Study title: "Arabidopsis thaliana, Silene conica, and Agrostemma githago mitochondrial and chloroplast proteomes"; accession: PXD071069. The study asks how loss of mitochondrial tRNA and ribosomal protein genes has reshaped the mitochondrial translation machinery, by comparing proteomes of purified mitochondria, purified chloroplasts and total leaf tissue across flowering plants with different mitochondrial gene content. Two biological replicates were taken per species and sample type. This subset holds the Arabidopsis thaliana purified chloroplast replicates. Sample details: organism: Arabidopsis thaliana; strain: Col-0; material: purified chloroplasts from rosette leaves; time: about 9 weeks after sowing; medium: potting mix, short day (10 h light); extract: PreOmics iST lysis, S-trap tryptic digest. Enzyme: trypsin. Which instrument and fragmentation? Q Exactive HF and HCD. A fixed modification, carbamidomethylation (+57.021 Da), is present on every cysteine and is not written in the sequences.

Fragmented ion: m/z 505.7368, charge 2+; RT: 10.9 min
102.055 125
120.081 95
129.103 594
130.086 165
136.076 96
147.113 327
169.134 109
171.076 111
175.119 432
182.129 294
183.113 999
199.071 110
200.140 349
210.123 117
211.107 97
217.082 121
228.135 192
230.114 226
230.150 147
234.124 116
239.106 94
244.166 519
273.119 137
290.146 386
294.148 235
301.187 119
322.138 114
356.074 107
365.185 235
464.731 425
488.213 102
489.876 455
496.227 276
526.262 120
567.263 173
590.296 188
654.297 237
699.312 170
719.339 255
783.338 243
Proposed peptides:
- QVESAMAM[Oxidation]K [confident]
Formula: C40H71N11O15S2
Theoretical neutral mass: 1009.4573 Da
Cleavages seen: 7 of 8
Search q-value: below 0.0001
Ions assigned: 147.113 (y1+), 294.148 (y2+), 365.185 (y3+), 496.227 (y4+), 567.263 (y5+), 654.297 (y6+), 783.338 (y7+), 228.135 (b2+), 129.103 (y1-H2O+), 130.086 (y1-NH3+), 230.150 (y2-CH4SO+), 301.187 (y3-CH4SO+), 590.296 (y6-CH4SO+), 719.339 (y7-CH4SO+), 210.123 (b2-H2O+), 211.107 (b2-NH3+), 699.312 (b7-H2O+), 200.140 (a2+), 102.055 (imm(E))